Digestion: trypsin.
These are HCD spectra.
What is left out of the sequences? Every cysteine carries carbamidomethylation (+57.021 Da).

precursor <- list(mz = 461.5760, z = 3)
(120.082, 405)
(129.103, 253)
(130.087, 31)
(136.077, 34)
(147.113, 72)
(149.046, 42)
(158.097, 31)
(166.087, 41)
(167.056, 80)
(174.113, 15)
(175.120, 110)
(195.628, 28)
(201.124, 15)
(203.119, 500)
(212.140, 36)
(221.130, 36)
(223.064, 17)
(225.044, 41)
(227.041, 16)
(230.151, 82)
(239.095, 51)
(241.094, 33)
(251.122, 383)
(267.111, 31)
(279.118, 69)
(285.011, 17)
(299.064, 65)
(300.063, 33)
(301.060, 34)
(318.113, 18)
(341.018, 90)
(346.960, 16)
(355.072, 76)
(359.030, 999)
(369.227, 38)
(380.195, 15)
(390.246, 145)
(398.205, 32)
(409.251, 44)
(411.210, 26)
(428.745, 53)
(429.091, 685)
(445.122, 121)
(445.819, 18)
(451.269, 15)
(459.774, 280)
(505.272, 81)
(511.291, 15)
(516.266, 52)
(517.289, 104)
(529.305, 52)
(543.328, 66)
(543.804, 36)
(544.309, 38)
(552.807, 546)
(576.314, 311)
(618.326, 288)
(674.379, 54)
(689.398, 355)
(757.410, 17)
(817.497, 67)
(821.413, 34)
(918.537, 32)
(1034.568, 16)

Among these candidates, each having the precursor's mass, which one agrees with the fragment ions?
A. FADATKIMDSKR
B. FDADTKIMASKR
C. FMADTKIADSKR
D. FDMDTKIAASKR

Final answer: C, FMADTKIADSKR. Matched ions (b and y): 5 for A, 4 for B, 14 for C and 4 for D.

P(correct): 99%
Marked peaks: 175.120 is y1; 390.246 is y3; 195.628 is y3²⁺; 505.272 is y4; 576.314 is y5; 689.398 is y6; 817.497 is y7; 409.251 is y7²⁺; 918.537 is y8; 459.774 is y8²⁺; 517.289 is y9²⁺; 552.807 is y10²⁺; 618.326 is y11²⁺; 279.118 is b2; 543.804 is y10-H2O²⁺; 251.122 is a2; 212.140 is internal TK-H2O; 230.151 is internal TK; 318.113 is internal MAD; 120.082 is imm F; 544.309 is y10-H2O²⁺ 13C